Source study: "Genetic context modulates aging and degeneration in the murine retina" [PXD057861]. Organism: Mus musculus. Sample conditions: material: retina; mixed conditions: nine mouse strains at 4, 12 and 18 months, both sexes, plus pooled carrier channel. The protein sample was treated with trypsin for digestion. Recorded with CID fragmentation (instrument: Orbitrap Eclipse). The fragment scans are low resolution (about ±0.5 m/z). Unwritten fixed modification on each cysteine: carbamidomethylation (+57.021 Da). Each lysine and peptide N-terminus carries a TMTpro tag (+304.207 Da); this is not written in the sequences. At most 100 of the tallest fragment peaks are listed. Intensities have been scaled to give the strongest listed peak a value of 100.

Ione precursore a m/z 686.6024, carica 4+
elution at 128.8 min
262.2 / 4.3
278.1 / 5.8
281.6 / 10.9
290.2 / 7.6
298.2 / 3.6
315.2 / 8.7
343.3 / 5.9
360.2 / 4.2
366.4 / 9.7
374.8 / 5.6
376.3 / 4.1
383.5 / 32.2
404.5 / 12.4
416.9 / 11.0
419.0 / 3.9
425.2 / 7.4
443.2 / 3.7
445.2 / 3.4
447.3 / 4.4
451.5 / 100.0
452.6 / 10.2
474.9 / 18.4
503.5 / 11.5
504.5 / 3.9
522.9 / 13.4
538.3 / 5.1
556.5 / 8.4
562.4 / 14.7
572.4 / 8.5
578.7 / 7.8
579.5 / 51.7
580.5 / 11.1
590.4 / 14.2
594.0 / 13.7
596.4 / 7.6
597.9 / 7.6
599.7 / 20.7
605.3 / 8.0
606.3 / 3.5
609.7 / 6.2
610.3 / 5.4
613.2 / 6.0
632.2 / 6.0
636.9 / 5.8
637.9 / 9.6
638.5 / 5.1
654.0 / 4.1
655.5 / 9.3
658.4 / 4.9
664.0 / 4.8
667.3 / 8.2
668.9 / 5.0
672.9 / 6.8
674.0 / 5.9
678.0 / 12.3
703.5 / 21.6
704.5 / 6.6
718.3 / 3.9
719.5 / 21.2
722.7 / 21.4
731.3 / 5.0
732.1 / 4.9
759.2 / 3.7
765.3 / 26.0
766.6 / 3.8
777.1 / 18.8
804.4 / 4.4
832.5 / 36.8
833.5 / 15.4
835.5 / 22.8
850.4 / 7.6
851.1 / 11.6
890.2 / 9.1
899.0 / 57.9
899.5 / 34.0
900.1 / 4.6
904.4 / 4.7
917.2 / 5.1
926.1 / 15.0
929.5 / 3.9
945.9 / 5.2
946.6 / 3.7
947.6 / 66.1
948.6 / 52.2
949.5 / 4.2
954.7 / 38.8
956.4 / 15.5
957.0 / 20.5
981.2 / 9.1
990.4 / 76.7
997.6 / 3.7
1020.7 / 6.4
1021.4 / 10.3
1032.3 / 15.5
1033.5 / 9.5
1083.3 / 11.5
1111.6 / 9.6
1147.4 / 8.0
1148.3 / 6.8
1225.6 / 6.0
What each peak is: y1 +K (451.5), y2 +Q (579.5), y3 +W (765.3), y3^2 (383.5), y8^2 (655.5), y9^2 +Q (719.5), y10^2 +D (777.1), y11^2 +F (850.4), y12^2 +P (899.0), y13^2 +D (956.4), y14^2 +E (1021.4), b2 +VV (503.5), b3 +S (590.4), b4 +I (703.5), b5 +E (832.5), b6 +D (947.6), b13^2 (926.1), b14^2 +G (954.7), b15^2 +A (990.4), b16^2 +W (1083.3), b3-18 (572.4), b15-18^2 (981.2), a1 (376.3), a3 or y2-17 (562.4), y1 iso1 (452.6), b2 iso1 (504.5), y2 iso1 (580.5), b4 iso1 (704.5), b5 iso1 (833.5)
Plausible peptides:
1. VVSIEDPFDQDDWGAWQK, 99%
Modified residues: only the fixed ones
Formula: C113[13C]14H185N25[15N]4O38
Monoisotopic mass: 2742.3786 Da
Mass error: +0.7 ppm
Bonds covered: 14 of 17
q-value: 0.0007
Protein: Alpha-enolase (Eno1, P17182)
Position in protein: 289-306
Species: Mus musculus
Cleavage: one end was not made by the enzyme